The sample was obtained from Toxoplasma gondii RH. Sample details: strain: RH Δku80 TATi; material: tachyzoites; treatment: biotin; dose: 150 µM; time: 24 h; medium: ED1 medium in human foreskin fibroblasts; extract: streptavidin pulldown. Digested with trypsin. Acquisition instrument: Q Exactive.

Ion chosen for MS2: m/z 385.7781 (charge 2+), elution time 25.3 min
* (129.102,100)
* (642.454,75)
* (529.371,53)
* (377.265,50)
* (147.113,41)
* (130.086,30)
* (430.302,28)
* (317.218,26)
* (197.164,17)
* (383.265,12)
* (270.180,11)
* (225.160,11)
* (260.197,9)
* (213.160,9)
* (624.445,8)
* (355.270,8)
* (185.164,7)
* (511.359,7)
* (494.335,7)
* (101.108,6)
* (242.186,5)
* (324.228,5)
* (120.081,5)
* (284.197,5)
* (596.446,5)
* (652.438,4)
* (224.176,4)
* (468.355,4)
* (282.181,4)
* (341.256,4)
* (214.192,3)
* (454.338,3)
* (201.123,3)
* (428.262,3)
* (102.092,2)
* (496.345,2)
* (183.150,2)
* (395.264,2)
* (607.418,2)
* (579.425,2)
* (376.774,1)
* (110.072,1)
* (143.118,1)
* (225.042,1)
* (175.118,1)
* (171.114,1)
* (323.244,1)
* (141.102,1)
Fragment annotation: a1 at 101.108, y1-H2O at 129.102, y1-NH3 at 130.086, internal LG-CO at 143.118, y1 at 147.113, internal LG at 171.114, internal LV-CO at 185.164, internal LV at 213.160, a2 at 214.192, b2-H2O at 224.176, b2-NH3 at 225.160, b2 at 242.186, y2 at 260.197, internal VLG at 270.180, internal LGL at 284.197, y3 at 317.218, b3-H2O at 323.244, b3-NH3 at 324.228, b3 at 341.256, precursor-H2O 2+ at 376.774, precursor-NH3 2+ at 377.265, internal LVLG at 383.265, y4 at 430.302, b4 at 454.338, b5-NH3 at 494.335, b5 at 511.359, y5 at 529.371, a6 at 596.446, b6-NH3 at 607.418, b6 at 624.445, y6 at 642.454
Peptide candidates: {"KLVLGLK": "firm"}
Chemical formula: C37H71N9O8
Calculated mass: 769.5426 Da
Precursor mass error: -1.2 ppm
Residues the ladder does not order: none